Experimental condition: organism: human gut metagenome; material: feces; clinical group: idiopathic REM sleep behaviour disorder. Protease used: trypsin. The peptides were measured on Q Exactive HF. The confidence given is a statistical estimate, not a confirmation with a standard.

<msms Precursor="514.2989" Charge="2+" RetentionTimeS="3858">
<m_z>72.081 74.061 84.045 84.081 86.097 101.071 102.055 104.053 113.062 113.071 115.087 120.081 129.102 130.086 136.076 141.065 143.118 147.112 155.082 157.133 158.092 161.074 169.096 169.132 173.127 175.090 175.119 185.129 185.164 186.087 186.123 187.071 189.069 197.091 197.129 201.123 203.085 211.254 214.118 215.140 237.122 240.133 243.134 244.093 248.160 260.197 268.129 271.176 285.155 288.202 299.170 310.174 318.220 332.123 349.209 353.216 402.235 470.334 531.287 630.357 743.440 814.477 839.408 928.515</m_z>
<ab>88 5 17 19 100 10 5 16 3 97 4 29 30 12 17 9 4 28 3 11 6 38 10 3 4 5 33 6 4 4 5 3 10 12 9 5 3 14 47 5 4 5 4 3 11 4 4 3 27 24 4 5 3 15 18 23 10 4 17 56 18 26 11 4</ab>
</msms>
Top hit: VNAIVNELR
Estimated probability: 0.99
PTMs: none; Elemental formula: C44H78N14O14; Theoretical neutral mass: 1026.5822 Da; Error: +1.0 ppm; Explained intensity: 51%; Bond coverage: 7 of 8; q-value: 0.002
Annotated peaks:
ion	m/z
Imm-V	72.081
Imm-E-H2O	84.045
Imm-L/I	86.097
Imm-E	102.055
AI-CO internal	157.133
y1-NH3	158.092
y1	175.119
AI internal	185.129
NA internal	186.087
a2	186.123
b2-NH3	197.091
b2	214.118
EL-CO internal	215.140
EL internal	243.134
NE internal	244.093
b3-NH3	268.129
y2-NH3	271.176
b3	285.155
y2	288.202
NAI internal	299.170
y4	531.287
y5	630.357
y6	743.440
y7	814.477
y8	928.515